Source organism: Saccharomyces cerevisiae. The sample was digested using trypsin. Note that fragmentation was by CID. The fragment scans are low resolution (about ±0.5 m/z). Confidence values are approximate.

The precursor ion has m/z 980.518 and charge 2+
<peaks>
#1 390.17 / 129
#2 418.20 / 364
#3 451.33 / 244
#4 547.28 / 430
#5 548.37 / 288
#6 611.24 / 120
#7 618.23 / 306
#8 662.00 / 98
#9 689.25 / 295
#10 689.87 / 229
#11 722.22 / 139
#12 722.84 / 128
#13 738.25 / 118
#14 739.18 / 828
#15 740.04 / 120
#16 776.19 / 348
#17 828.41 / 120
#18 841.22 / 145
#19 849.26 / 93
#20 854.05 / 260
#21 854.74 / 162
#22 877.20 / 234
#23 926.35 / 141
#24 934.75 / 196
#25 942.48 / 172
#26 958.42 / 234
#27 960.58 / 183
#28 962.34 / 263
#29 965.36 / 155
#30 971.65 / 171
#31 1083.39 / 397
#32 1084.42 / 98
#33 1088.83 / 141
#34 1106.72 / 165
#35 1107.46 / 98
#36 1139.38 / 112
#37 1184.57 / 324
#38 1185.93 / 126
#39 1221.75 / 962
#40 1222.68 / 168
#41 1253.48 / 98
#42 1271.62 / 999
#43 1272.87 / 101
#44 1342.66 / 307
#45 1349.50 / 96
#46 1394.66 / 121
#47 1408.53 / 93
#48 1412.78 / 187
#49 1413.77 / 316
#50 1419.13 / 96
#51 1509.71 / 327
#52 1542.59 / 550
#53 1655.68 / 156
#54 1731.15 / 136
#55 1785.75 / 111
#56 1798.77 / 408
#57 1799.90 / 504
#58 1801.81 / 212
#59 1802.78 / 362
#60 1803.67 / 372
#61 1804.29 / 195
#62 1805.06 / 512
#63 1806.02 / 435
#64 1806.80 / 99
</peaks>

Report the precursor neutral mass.
Neutral mass = 2 × (m/z − 1.00728) = 1959.021 Da.

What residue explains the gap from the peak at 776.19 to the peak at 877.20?
The gap equals 101.01 and corresponds to threonine (T), which has a residue mass of 101.05.

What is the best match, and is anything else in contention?
(itraq8)-IEAASTTQDQC(cam)K(itraq8)
How sure: very strong
Alternatives: none found

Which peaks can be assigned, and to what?
390.17: a1, 418.20: b1, 451.33: y1, 547.28: b2, 611.24: y2, 618.23: b3, 689.25: b4, 722.22: y3-17, 739.18: y3, 740.04: y3 13C, 776.19: b5, 877.20: b6, 960.58: b7-18, 965.36: y5-17, 971.65: precursor-18^2+, 1083.39: y6, 1084.42: y6 13C, 1106.72: b8, 1184.57: y7, 1221.75: b9, 1222.68: b9 13C, 1253.48: y8-18, 1271.62: y8, 1342.66: y9, 1349.50: b10, 1413.77: y10, 1509.71: b11, 1542.59: y11

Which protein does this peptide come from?
DNA-directed RNA polymerases I, II, and III subunit RPABC3 (RPB8, P20436), residues 26 to 37.

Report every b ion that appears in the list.
b1, b2, b3, b4, b5, b6, b8, b9, b10 and b11.